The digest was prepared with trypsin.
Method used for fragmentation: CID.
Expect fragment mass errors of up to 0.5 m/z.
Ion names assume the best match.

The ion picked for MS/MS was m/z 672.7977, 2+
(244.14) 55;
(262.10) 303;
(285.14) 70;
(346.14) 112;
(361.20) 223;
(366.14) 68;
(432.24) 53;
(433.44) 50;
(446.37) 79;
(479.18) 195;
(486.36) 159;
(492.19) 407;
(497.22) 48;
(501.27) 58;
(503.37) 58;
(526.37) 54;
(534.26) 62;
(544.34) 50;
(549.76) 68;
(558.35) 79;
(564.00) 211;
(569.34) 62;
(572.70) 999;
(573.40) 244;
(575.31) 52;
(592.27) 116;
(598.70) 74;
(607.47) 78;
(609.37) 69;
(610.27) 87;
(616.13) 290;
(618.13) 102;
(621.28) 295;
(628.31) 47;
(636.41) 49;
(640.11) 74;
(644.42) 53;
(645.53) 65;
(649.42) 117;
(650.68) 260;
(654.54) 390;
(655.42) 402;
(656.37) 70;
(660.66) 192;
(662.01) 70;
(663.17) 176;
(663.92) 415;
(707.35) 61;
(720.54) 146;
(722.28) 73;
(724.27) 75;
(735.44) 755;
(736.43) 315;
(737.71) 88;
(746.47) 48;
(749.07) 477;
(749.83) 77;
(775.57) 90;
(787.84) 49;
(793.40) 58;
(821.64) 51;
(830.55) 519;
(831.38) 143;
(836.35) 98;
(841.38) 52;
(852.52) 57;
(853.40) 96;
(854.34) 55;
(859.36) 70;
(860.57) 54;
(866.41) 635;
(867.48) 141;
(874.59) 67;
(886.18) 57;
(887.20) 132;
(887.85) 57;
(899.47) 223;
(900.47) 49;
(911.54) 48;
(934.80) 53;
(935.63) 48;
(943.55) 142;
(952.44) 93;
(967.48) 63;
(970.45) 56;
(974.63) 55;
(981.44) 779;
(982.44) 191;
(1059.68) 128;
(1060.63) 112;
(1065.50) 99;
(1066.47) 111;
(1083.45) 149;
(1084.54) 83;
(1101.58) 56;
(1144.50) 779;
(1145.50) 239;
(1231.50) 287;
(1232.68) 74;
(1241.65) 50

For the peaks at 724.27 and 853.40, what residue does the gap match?
Spacing 129.13 -> glutamate (E), residue mass 129.04.

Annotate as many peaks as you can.
262.10 is y2, 361.20 is y3, 492.19 is y4, 621.28 is y5, 735.44 is y6, 866.41 is y7, 981.44 is y8, 1144.50 is y9, 572.70 is y9^2+, 1231.50 is y10, 479.18 is b4, 610.27 is b5, 724.27 is b6, 853.40 is b7, 1083.45 is b9, 244.14 is y2-H2O, 346.14 is b3-H2O, 592.27 is b5-H2O, 707.35 is b6-NH3, 836.35 is b7-NH3, 1065.50 is b9-H2O, 1066.47 is b9-NH3, 663.92 is precursor-H2O^2+, 736.43 is y6 iso1, 854.34 is b7 iso1, 867.48 is y7 iso1, 982.44 is y8 iso1, 1084.54 is b9 iso1, 1145.50 is y9 iso1, 1232.68 is y10 iso1

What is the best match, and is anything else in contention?
1) ISYDMNEMVSR (confidence 0.99)

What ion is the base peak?
The m/z 572.70 peak is y9^2+, meaning the last 9 residues (YDMNEMVSR), charge 2+.